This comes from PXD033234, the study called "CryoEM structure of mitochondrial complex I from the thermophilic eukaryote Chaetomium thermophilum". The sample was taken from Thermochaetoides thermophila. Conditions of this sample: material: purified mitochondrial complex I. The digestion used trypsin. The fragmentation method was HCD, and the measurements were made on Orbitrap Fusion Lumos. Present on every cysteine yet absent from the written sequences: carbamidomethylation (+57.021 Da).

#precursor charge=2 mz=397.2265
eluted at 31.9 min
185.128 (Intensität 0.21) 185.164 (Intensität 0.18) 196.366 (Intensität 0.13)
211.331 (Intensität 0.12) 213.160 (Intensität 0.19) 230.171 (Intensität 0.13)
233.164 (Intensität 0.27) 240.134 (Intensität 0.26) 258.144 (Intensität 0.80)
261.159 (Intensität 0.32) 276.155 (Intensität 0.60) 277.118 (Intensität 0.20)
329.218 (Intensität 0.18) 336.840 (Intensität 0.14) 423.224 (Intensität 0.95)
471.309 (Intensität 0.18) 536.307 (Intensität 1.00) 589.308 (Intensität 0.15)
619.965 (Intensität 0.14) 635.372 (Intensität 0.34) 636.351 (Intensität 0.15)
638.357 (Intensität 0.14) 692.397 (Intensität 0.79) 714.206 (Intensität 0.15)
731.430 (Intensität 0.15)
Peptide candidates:
1) TGVLFEK, probability 0.99
Mods: none | Elemental formula: C37H60N8O11 | Precursor mass error: +0.4 ppm | Bonds covered: 5 of 6 | Order taken from the database: E6-K7
Ion assignments: 276.155 (y2) | 423.224 (y3) | 536.307 (y4) | 635.372 (y5) | 692.397 (y6) | 258.144 (b3) | 240.134 (b3-H2O) | 185.164 (int VL-CO) | 213.160 (int VL) | 233.164 (int LF-CO) | 261.159 (int LF) | 277.118 (int FE)